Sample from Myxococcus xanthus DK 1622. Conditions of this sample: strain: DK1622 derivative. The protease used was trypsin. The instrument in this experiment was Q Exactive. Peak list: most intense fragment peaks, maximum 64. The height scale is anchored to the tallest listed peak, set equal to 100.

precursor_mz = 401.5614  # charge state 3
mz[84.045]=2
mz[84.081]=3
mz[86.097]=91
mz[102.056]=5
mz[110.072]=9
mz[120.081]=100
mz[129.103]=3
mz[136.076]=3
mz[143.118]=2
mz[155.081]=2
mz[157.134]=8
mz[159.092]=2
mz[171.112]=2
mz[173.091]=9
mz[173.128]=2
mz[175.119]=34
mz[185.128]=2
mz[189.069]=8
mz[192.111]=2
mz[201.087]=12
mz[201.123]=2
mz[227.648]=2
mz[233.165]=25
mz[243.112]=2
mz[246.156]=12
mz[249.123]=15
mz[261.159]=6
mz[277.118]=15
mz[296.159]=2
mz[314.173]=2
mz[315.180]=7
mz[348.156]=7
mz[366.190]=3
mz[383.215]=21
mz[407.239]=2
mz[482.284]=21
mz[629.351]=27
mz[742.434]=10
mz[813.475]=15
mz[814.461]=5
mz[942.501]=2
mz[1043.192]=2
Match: LFEALFVHAR (0.99)
Modifications: none
Chemical formula: C58H87N15O13
Precursor mass error: +1.3 ppm
Cleavages seen: 8 of 9
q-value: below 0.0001
From protein: Uncharacterized protein (MXAN_4281, Q1D4G7)
Protein positions: 247-256
Species: Myxococcus xanthus
Observed mass: 1201.662 Da
Residues whose order the peaks leave open: L1-F2
Interpreted peaks: y(1)+ (175.119), y(2)+ (246.156), y(3)+ (383.215), y(3)++ (192.111), y(4)+ (482.284), y(5)+ (629.351), y(5)++ (315.180), y(6)+ (742.434), y(7)+ (813.475), y(7)++ (407.239), b(2)+ (261.159), y(3)-NH3+ (366.190), a(2)+ (233.165), int(AL-CO) (157.134), int(EA-CO) (173.091), int(AL) (185.128), int(EA) (201.087), int(FE-CO) (249.123), int(FE) (277.118), int(EAL-H2O) (296.159), int(EAL) (314.173), int(FEA) (348.156), imm(E-H2O) (84.045), imm(L/I) (86.097), imm(E) (102.056), imm(H) (110.072), imm(F) (120.081)